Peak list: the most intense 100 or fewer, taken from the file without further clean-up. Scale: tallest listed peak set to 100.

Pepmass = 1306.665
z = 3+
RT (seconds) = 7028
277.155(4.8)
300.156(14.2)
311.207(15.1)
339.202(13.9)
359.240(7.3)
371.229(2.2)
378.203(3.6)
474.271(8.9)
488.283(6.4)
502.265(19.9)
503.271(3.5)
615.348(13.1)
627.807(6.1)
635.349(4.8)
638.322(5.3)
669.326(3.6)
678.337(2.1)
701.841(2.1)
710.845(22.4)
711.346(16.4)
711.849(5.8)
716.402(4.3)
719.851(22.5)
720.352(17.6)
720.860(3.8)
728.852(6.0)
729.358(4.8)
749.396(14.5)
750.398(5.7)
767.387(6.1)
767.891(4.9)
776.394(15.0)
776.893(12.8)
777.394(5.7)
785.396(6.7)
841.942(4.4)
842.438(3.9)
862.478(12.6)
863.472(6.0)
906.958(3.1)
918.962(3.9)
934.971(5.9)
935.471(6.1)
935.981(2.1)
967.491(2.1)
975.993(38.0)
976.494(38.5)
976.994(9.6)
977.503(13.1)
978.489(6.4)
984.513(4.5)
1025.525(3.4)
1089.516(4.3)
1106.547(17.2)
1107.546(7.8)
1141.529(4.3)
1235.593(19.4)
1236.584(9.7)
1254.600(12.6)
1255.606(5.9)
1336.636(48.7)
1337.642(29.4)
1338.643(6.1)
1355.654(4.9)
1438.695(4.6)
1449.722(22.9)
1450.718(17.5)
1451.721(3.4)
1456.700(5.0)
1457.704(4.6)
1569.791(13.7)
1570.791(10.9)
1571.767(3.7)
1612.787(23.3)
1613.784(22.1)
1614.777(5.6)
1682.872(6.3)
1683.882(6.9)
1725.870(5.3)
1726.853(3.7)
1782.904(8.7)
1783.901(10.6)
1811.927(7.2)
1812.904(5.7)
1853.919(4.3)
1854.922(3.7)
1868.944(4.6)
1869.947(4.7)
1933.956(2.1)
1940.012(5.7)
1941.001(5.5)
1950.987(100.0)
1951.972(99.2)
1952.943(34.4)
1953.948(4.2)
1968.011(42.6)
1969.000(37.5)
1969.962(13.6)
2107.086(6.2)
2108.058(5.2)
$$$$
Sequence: YLTAGESHGPQLTTIIEGVPAGLYITEEDINFELAR
Confidence: 99%
Chemical formula: C176H273N43O58
Theoretical neutral mass: 3916.9735 Da
Explained intensity: 77%
Bonds covered: 24 of 35
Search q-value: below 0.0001
Protein match: Chorismate synthase (aroC, P31104)
Organism: Bacillus subtilis
Measured neutral mass: 3916.973 Da
Identified fragments: 277.155 = b2, 300.156 = int(IEG), 339.202 = int(PQL), 359.240 = y3, 378.203 = b3, 488.283 = y4, 502.265 = int(PAGLY), 503.271 = int(PAGLY) M+1, 615.348 = int(PAGLYI), 627.807 = b12(2+), 635.349 = y5, 669.326 = b13-H2O(2+), 678.337 = b13(2+), 719.851 = b14-H2O(2+), 720.352 = b14-H2O(2+) M+1, 720.860 = b14-H2O(2+) M+2, 728.852 = b14(2+), 729.358 = b14(2+) M+1, 749.396 = y6, 750.398 = y6 M+1, 776.394 = b15-H2O(2+), 776.893 = b15-H2O(2+) M+1, 777.394 = b15-H2O(2+) M+2, 785.396 = b15(2+), 841.942 = b16(2+), 842.438 = b16(2+) M+1, 862.478 = y7, 918.962 = y16-NH3(2+), 934.971 = b18(2+), 935.471 = b18(2+) M+1, 935.981 = b18(2+) M+2, 967.491 = y17-NH3(2+), 975.993 = y17(2+), 976.494 = y17(2+) M+1, 976.994 = y17(2+) M+2, 977.503 = y17(2+) M+3, 984.513 = b19(2+), 1025.525 = y18(2+), 1089.516 = y9-NH3, 1106.547 = y9, 1107.546 = y9 M+1, 1141.529 = b11, 1235.593 = y10, 1254.600 = b12, 1255.606 = b12 M+1, 1336.636 = y11, 1337.642 = y11 M+1, 1338.643 = y11 M+2, 1355.654 = b13, 1438.695 = b14-H2O, 1449.722 = y12, 1450.718 = y12 M+1, 1451.721 = y12 M+2, 1456.700 = b14, 1457.704 = b14 M+1, 1569.791 = b15, 1570.791 = b15 M+1, 1612.787 = y13, 1613.784 = y13 M+1, 1614.777 = y13 M+2, 1682.872 = b16, 1683.882 = b16 M+1, 1725.870 = y14, 1782.904 = y15, 1783.901 = y15 M+1, 1811.927 = b17, 1812.904 = y34-NH3(2+), 1853.919 = y16, 1854.922 = y16 M+1, 1868.944 = b18, 1869.947 = b18 M+1, 1933.956 = y17-NH3, 1940.012 = a19, 1941.001 = a19 M+1, 1950.987 = y17, 1968.011 = b19, 1969.000 = b19 M+1, 2107.086 = y19

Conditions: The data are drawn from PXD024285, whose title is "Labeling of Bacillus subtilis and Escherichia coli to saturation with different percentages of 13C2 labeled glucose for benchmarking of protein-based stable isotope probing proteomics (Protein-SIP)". Organisms in this study: Escherichia coli and Bacillus subtilis subsp. subtilis 6051-HGW. Cell pellets lysed in SDS/DTT buffer at 95 °C, FASP tryptic digestion; 400-800 ng peptides on C18 precolumn and 50 cm PepMap C18 column, 140 min gradient, Q Exactive Plus, MS1 resolution 70,000, data-dependent MS/MS. Sample details: strain: ATCC 6051; material: cells; medium: Bacillus minimal medium with glucose; treatment: glucose-2-13C labeling; dose: 0% 13C2 glucose (natural abundance). Digestion was done with trypsin. MS/MS on Q Exactive Plus, fragmentation by HCD.